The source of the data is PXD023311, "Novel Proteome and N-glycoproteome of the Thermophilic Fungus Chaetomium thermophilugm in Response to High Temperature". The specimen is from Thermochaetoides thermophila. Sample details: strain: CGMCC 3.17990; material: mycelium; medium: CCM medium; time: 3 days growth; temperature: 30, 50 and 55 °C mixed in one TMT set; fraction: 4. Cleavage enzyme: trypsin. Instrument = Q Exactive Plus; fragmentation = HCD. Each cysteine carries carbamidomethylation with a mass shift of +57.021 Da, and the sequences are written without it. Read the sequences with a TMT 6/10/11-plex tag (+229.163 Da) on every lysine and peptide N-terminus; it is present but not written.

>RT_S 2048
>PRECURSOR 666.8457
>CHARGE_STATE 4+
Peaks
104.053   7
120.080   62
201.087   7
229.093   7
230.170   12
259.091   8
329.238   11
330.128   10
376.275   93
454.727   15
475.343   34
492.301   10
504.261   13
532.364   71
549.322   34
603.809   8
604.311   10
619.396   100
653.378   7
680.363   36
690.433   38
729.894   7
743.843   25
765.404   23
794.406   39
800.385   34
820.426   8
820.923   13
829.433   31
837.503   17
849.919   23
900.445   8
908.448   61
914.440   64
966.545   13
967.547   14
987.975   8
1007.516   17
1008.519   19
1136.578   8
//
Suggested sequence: VYGMNNVQAEELVEFASGVK with a sodium ion in place of a proton (+21.982 Da) (unlocalised) [probable]
Taxon: Chaetomium thermophilum
Neutral mass: 2663.354 Da
Matched peaks: imm(M) 104.053; imm(F) 120.080; internal-NN 229.093; tag ion 230.170; b1 329.238; y1 376.275; y2 475.343; b2 492.301; y3 532.364; b3 549.322; y4 619.396; b4 680.363; y5 690.433; y12^2 765.404; b5 794.406; y13-H2O^2 820.426; y13-NH3^2 820.923; y13^2 829.433; y6 837.503; b6 908.448; y7 966.545; y7+i 967.547; b7 1007.516; b7+i 1008.519